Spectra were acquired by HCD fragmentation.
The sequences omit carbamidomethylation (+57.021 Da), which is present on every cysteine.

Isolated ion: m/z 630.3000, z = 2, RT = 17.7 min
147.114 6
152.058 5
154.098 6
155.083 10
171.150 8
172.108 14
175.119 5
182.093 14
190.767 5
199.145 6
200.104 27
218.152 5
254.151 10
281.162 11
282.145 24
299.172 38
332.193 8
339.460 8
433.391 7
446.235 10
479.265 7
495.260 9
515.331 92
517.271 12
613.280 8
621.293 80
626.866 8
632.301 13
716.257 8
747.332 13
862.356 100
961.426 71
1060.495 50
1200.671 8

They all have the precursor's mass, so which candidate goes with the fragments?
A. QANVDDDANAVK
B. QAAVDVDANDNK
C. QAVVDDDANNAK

QAVVDDDANNAK, choice C.

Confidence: good
What each peak is: {"y8": 862.356, "parent-H2O++": 621.293, "y9": 961.426, "y10": 1060.495, "b3": 299.172, "b2": 200.104, "b3-NH3": 282.145, "b2-H2O": 182.093, "a2": 172.108, "y7": 747.332, "y6": 632.301, "y5": 517.271, "b3-H2O": 281.162, "y4": 446.235, "b5-H2O": 495.260, "y3": 332.193, "internal VV-CO": 171.150, "internal VV": 199.145, "y1": 147.114, "y2": 218.152}